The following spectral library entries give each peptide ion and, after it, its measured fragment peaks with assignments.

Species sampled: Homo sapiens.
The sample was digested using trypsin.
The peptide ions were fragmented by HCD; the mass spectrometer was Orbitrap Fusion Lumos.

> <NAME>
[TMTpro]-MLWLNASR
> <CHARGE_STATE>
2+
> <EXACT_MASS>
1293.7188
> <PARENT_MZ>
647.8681
│ Peak m/z │ Height │ Ion │
│ 125.953 │ 3 │  │
│ 158.092 │ 7 │ y1-NH3 │
│ 159.092 │ 6 │ immonium W │
│ 175.119 │ 19 │ y1 │
│ 178.403 │ 3 │  │
│ 178.409 │ 12 │  │
│ 228.134 │ 2 │  │
│ 230.170 │ 5 │  │
│ 233.180 │ 3 │  │
│ 245.124 │ 6 │ y2-NH3 │
│ 262.151 │ 4 │ y2 │
│ 272.176 │ 2 │  │
│ 300.171 │ 4 │  │
│ 305.215 │ 4 │ whole tag │
│ 316.162 │ 4 │ y3-NH3 │
│ 333.188 │ 4 │ y3 │
│ 368.213 │ 3 │  │
│ 408.260 │ 5 │ a1 │
│ 413.178 │ 2 │  │
│ 414.214 │ 2 │ internal WLN │
│ 430.205 │ 8 │ y4-NH3 │
│ 436.255 │ 17 │ b1 │
│ 447.231 │ 5 │ y4 │
│ 517.295 │ 2 │  │
│ 521.345 │ 2 │ a2 │
│ 543.289 │ 2 │ y5-NH3 │
│ 549.340 │ 23 │ b2 │
│ 560.315 │ 7 │ y5 │
│ 638.862 │ 8 │ prec-H2O++ │
│ 688.367 │ 2 │  │
│ 707.424 │ 5 │ a3 │
│ 712.343 │ 1 │  │
│ 719.445 │ 2 │  │
│ 729.368 │ 3 │ y6-NH3 │
│ 735.419 │ 29 │ b3 │
│ 746.394 │ 10 │ y6 │
│ 848.503 │ 12 │ b4 │
│ 859.478 │ 16 │ y7 │
│ 962.546 │ 9 │ b5 │
│ 990.519 │ 5 │  │
│ 1033.582 │ 5 │ b6 │
│ 1044.532 │ 2 │  │
│ 1047.542 │ 2 │  │
│ 1062.553 │ 6 │  │
│ 1065.563 │ 11 │  │
│ 1103.583 │ 1 │ b7-NH3 │
│ 1104.569 │ 1 │  │
│ 1115.573 │ 4 │  │
│ 1116.567 │ 10 │  │
│ 1119.578 │ 5 │  │
│ 1120.584 │ 6 │  │
│ 1121.584 │ 7 │  │
│ 1122.583 │ 10 │  │
│ 1132.592 │ 23 │  │
│ 1133.589 │ 89 │  │
│ 1134.589 │ 100 │  │
│ 1137.599 │ 51 │  │
│ 1138.603 │ 64 │  │
│ 1139.607 │ 87 │  │
│ 1160.587 │ 2 │  │
│ 1161.584 │ 5 │  │
│ 1162.585 │ 6 │  │
│ 1166.598 │ 4 │  │
│ 1167.601 │ 6 │  │
$$$$
Confidence: firm, 99%